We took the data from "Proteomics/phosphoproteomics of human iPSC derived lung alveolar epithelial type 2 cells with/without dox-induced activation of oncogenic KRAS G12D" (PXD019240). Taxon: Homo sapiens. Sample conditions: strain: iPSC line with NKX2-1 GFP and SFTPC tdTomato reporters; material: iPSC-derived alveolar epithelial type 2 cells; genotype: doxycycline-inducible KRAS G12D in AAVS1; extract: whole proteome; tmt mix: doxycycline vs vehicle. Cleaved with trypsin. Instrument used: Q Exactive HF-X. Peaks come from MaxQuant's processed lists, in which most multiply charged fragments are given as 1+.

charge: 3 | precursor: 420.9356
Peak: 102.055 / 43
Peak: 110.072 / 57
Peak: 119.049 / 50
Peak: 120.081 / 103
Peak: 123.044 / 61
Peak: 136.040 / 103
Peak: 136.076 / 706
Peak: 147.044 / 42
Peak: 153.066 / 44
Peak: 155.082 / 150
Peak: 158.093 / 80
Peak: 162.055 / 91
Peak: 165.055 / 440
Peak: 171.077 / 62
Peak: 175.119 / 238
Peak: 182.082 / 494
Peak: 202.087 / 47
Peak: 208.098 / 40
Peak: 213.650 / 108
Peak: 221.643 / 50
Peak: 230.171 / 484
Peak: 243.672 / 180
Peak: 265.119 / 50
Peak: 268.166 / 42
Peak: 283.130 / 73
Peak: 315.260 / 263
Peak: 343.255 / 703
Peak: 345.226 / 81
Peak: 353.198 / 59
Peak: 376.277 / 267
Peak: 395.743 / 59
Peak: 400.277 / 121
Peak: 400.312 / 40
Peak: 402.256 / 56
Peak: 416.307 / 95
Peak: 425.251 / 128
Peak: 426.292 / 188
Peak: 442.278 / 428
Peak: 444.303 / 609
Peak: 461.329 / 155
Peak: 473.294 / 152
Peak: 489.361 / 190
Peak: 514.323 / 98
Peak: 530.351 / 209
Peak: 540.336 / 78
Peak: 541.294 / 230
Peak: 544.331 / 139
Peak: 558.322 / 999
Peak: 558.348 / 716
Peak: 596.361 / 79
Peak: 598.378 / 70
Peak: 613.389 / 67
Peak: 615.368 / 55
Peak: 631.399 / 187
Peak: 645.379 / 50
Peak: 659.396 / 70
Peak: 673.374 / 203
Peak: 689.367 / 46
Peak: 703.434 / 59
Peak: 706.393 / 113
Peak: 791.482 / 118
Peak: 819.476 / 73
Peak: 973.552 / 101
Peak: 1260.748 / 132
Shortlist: {"(tmt)-ISNEVLK(tmt)": "speculative, 35%", "(tmt)-ATAAEVLK(tmt)": "speculative, 35%", "other": "speculative, 30%"}
Observed mass: 1259.785 Da
Annotated peaks for the leading candidate:
Peak: 102.055 / 43 "E immonium"
Peak: 110.072 / 57 "none"
Peak: 119.049 / 50 "none"
Peak: 120.081 / 103 "none"
Peak: 123.044 / 61 "none"
Peak: 136.040 / 103 "none"
Peak: 136.076 / 706 "none"
Peak: 147.044 / 42 "none"
Peak: 153.066 / 44 "none"
Peak: 155.082 / 150 "none"
Peak: 158.093 / 80 "none"
Peak: 162.055 / 91 "none"
Peak: 165.055 / 440 "none"
Peak: 171.077 / 62 "none"
Peak: 175.119 / 238 "none"
Peak: 182.082 / 494 "none"
Peak: 202.087 / 47 "none"
Peak: 208.098 / 40 "none"
Peak: 213.650 / 108 "none"
Peak: 221.643 / 50 "none"
Peak: 230.171 / 484 "tag ion"
Peak: 243.672 / 180 "none"
Peak: 265.119 / 50 "none"
Peak: 268.166 / 42 "none"
Peak: 283.130 / 73 "none"
Peak: 315.260 / 263 "a1"
Peak: 343.255 / 703 "b1"
Peak: 345.226 / 81 "none"
Peak: 353.198 / 59 "none"
Peak: 376.277 / 267 "y1"
Peak: 395.743 / 59 "none"
Peak: 400.277 / 121 "none"
Peak: 400.312 / 40 "none"
Peak: 402.256 / 56 "none"
Peak: 416.307 / 95 "none"
Peak: 425.251 / 128 "none"
Peak: 426.292 / 188 "none"
Peak: 442.278 / 428 "none"
Peak: 444.303 / 609 "none"
Peak: 461.329 / 155 "none"
Peak: 473.294 / 152 "none"
Peak: 489.361 / 190 "y2"
Peak: 514.323 / 98 "none"
Peak: 530.351 / 209 "none"
Peak: 540.336 / 78 "none"
Peak: 541.294 / 230 "none"
Peak: 544.331 / 139 "b3"
Peak: 558.322 / 999 "none"
Peak: 558.348 / 716 "none"
Peak: 596.361 / 79 "none"
Peak: 598.378 / 70 "none"
Peak: 613.389 / 67 "none"
Peak: 615.368 / 55 "none"
Peak: 631.399 / 187 "none"
Peak: 645.379 / 50 "a4"
Peak: 659.396 / 70 "none"
Peak: 673.374 / 203 "b4"
Peak: 689.367 / 46 "none"
Peak: 703.434 / 59 "none"
Peak: 706.393 / 113 "none"
Peak: 791.482 / 118 "none"
Peak: 819.476 / 73 "none"
Peak: 973.552 / 101 "none"
Peak: 1260.748 / 132 "none"